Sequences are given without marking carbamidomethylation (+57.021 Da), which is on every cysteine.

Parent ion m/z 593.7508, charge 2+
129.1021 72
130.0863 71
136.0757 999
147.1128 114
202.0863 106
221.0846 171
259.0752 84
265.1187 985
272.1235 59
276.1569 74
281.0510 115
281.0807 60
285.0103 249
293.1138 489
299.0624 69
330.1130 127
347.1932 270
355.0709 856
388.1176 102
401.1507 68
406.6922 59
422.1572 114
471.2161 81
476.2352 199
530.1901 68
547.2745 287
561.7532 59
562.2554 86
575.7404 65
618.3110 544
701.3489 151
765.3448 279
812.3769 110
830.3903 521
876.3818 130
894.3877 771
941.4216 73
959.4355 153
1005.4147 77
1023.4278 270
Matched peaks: 147.1128 is y1 | 276.1569 is y2 | 347.1932 is y3 | 476.2352 is y4 | 547.2745 is y5 | 618.3110 is y6 | 765.3448 is y7 | 894.3877 is y8 | 1023.4278 is y9 | 293.1138 is b2 | 422.1572 is b3 | 129.1021 is y1-H2O | 130.0863 is y1-NH3 | 701.3489 is y7-CH4SO | 830.3903 is y8-CH4SO | 876.3818 is y8-H2O | 959.4355 is y9-CH4SO | 1005.4147 is y9-H2O | 265.1187 is a2 | 561.7532 is precursor-CH4SO^2+ | 272.1235 is internal AAE | 136.0757 is Imm-Y
Match: YEEM[Oxidation]AAEAEK, confident, 99%
Modified residues: oxidation on M4
Chemical formula: C49H75N11O21S
Cleavages seen: 9 of 9
From protein: Energy-dependent translational throttle protein EttA (ettA, P9WQK3)
Protein positions: 291-300
Neutral mass: 1185.487 Da
Residues the ladder does not order: none

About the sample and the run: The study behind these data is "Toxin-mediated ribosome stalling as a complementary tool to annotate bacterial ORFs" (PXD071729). The sample material stems from Mycobacterium tuberculosis H37Rv. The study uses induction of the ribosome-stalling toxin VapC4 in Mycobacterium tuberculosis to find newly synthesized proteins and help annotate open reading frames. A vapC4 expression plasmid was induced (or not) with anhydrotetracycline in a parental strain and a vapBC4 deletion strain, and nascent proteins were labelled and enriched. Proteolysis: trypsin. Mass spectrometer used: Orbitrap Eclipse.